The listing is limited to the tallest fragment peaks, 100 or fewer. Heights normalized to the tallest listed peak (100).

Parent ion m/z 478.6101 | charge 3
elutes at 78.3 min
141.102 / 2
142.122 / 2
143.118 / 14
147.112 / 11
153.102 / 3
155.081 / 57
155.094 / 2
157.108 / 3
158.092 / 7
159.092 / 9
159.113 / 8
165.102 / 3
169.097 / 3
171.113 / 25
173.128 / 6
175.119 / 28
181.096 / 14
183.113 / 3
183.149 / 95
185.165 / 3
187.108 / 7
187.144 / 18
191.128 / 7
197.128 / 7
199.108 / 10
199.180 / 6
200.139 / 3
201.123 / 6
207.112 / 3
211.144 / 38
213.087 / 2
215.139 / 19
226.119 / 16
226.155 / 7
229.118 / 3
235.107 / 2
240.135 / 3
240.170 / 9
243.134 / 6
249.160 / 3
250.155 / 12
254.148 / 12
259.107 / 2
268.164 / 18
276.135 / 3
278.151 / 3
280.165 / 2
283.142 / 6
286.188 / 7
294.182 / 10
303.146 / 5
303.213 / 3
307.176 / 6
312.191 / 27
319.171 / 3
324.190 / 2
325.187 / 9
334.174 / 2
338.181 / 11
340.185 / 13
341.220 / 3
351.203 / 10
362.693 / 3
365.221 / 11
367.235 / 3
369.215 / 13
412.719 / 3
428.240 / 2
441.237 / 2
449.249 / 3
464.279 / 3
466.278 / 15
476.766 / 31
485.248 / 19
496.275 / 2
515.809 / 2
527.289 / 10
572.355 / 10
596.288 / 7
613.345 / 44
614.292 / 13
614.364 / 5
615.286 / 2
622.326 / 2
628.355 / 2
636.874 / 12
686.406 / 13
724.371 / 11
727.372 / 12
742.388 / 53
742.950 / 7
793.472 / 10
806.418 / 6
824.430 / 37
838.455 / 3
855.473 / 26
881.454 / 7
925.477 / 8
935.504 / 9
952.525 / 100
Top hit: IGPITPLEFYRK
Conf.: confident, 99%
Modifications: none
Elemental formula: C69H108N16O17
Mass error: +0.4 ppm
Bond coverage: 10 of 11
Order taken from the database: I1-G2
Marked peaks: a2 143.12, y1 147.11, b2-H2O 153.10, b2 171.11, a3 240.17, b3-H2O 250.16, b3 268.16, y2-NH3 286.19, int PIT-H2O 294.18, y2 303.21, y4²⁺ 307.18, int PIT 312.19, int PLE 340.19, y5-H2O²⁺ 362.69, int GPIT 369.22, y6²⁺ 428.24, int TPLE 441.24, y3-NH3 449.25, y3 466.28, y7²⁺ 476.77, y8²⁺ 527.29, y4 613.35, y5-H2O 724.37, y5 742.39, int PLEFYR 806.42, y6 855.47, y7-NH3 935.50, y7 952.53

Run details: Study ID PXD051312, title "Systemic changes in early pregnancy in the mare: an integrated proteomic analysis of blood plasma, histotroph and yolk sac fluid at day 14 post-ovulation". The sample was prepared from Equus caballus. The protein sample was treated with trypsin for digestion. Fragmentation by HCD.